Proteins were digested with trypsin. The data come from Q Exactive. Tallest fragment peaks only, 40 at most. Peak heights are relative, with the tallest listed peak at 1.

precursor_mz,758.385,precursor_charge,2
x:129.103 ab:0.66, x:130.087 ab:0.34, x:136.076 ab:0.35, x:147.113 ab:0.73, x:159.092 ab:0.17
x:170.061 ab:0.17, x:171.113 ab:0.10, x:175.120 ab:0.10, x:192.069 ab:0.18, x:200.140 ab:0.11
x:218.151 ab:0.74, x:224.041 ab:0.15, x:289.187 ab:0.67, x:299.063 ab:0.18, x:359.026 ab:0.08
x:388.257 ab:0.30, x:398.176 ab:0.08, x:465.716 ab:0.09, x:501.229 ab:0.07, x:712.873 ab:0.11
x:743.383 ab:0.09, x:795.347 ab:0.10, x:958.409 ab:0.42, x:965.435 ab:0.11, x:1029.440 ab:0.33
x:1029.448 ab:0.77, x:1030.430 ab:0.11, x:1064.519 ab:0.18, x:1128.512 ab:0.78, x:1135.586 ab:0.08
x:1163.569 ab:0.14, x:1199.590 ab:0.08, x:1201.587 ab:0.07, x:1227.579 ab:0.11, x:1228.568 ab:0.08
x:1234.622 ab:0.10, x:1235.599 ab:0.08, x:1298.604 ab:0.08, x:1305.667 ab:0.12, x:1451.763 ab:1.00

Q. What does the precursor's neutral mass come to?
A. 1514.755 Da = 2 × (m/z − 1.00728).

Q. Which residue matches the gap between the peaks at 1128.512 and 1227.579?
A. Here the gap is 99.067, a match for valine (V) with its residue mass of 99.068.

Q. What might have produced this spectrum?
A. M[Oxidation]DRFTQYAVVAAK
Chance of being right: 0.99

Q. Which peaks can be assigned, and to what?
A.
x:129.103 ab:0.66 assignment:y1-H2O, x:130.087 ab:0.34 assignment:y1-NH3, x:136.076 ab:0.35 assignment:imm(Y), x:147.113 ab:0.73 assignment:y1, x:159.092 ab:0.17 assignment:unknown
x:170.061 ab:0.17 assignment:unknown, x:171.113 ab:0.10 assignment:internal AV, x:175.120 ab:0.10 assignment:unknown, x:192.069 ab:0.18 assignment:unknown, x:200.140 ab:0.11 assignment:y2-H2O
x:218.151 ab:0.74 assignment:y2, x:224.041 ab:0.15 assignment:unknown, x:289.187 ab:0.67 assignment:y3, x:299.063 ab:0.18 assignment:unknown, x:359.026 ab:0.08 assignment:unknown
x:388.257 ab:0.30 assignment:y4, x:398.176 ab:0.08 assignment:b6++, x:465.716 ab:0.09 assignment:unknown, x:501.229 ab:0.07 assignment:unknown, x:712.873 ab:0.11 assignment:unknown
x:743.383 ab:0.09 assignment:unknown, x:795.347 ab:0.10 assignment:b6, x:958.409 ab:0.42 assignment:b7, x:965.435 ab:0.11 assignment:unknown, x:1029.440 ab:0.33 assignment:unknown
x:1029.448 ab:0.77 assignment:b8, x:1030.430 ab:0.11 assignment:unknown, x:1064.519 ab:0.18 assignment:b9-CH4SO, x:1128.512 ab:0.78 assignment:b9, x:1135.586 ab:0.08 assignment:unknown
x:1163.569 ab:0.14 assignment:unknown, x:1199.590 ab:0.08 assignment:a10, x:1201.587 ab:0.07 assignment:unknown, x:1227.579 ab:0.11 assignment:b10, x:1228.568 ab:0.08 assignment:unknown
x:1234.622 ab:0.10 assignment:b11-CH4SO, x:1235.599 ab:0.08 assignment:unknown, x:1298.604 ab:0.08 assignment:unknown, x:1305.667 ab:0.12 assignment:b12-CH4SO, x:1451.763 ab:1.00 assignment:unknown